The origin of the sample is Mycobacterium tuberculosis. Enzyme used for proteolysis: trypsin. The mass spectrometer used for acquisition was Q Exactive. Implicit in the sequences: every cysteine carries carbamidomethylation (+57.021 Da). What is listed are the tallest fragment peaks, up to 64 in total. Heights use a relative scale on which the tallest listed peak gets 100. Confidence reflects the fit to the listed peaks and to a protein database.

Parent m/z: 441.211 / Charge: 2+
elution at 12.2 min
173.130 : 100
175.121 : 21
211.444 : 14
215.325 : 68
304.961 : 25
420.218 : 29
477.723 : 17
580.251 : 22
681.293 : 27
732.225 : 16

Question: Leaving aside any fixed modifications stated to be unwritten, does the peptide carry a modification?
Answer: None.

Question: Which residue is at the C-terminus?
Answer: Arginine, written R.

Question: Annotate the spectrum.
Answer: {"y1": 175.121, "y4": 420.218, "y5": 580.251, "y6": 681.293, "a2": 173.130}

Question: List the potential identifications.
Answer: SLTCGSTR - 0.99

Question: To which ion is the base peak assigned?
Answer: What appears at m/z 173.130 is a2, namely the first 2 residues (SL), charge 1+, minus CO.